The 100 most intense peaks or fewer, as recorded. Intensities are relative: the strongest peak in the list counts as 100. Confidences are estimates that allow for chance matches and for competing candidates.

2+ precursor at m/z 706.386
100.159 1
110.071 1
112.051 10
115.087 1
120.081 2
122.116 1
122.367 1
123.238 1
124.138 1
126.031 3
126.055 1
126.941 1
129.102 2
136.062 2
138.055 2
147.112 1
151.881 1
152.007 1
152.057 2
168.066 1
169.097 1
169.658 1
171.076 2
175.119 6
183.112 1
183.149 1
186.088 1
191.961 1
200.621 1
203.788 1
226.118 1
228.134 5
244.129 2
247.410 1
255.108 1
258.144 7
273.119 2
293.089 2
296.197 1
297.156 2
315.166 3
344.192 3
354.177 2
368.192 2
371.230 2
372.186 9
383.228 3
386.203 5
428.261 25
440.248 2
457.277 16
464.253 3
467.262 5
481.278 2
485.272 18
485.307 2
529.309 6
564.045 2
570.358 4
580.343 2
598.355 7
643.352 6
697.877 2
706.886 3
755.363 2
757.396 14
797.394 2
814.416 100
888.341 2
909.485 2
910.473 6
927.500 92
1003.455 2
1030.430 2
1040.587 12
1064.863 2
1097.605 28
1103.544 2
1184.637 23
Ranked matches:
1) AGVSGILGNNTPGVR - 99%
Intensity explained: 83%
Protein's organism: Exaiptasia diaphana
Observed mass: 1410.757 Da
Stretches of unproven order: A1-V3, P12-V14
What each peak is: 175.119 is y1; 226.118 is internal-GVS-H2O; 228.134 is b3; 244.129 is internal-GVS; 258.144 is internal-SGI; 297.156 is b4-H2O; 315.166 is b4; 344.192 is a5; 354.177 is b5-H2O; 371.230 is internal-SGIL; 372.186 is b5; 428.261 is y4; 457.277 is a6; 464.253 is y9++; 467.262 is b6-H2O; 485.272 is b6; 529.309 is y5; 570.358 is a7; 580.343 is b7-H2O; 598.355 is b7; 643.352 is y6; 697.877 is parent-NH3++; 757.396 is y7; 797.394 is y8-NH3; 814.416 is y8; 909.485 is y9-H2O; 910.473 is y9-NH3; 927.500 is y9; 1040.587 is y10; 1097.605 is y11; 1184.637 is y12

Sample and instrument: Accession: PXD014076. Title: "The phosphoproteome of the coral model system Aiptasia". The sample derives from Exaiptasia diaphana. Urea lysis, FASP trypsin/Lys-C digestion, high pH reversed-phase fractionation, TiO2 phosphopeptide enrichment, nanoLC on C18 with Q Exactive HF (DDA) or Orbitrap Fusion Lumos (DIA). Proteolysis: trypsin. The software merged each recognised isotope cluster into one peak at charge 1.